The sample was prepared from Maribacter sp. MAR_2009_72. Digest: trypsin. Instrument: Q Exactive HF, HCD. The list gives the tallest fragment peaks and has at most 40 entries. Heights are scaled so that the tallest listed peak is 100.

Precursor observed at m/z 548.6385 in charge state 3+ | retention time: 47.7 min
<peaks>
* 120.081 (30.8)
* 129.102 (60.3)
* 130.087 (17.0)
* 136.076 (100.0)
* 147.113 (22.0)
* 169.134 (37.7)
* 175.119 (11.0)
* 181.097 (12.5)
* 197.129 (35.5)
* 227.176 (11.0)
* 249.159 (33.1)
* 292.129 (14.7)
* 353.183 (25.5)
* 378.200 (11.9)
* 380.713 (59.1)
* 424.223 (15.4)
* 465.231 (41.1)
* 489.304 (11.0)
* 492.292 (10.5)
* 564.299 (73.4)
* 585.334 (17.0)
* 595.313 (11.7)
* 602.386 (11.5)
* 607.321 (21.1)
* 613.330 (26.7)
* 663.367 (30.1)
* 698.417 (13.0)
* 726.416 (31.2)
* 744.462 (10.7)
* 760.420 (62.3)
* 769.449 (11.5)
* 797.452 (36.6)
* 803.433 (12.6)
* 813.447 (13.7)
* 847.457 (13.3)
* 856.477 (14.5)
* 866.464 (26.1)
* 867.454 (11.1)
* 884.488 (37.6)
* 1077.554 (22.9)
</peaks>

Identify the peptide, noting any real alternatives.
ELRDVLASPVVSGSSK
Conf.: firm, 99%

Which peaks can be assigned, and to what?
y6: 564.299
y8: 760.420
y1-H2O: 129.102
y8++: 380.713
y5: 465.231
int PV-CO: 169.134
b8: 884.488
b7: 797.452
int PV: 197.129
b6: 726.416
y7: 663.367
b5: 613.330
y1: 147.113
y1-NH3: 130.087
a5: 585.334
y9: 847.457
a6: 698.417
y4: 378.200
b8-NH3: 867.454

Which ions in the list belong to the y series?
y1, y4, y5, y6, y7, y8 and y9.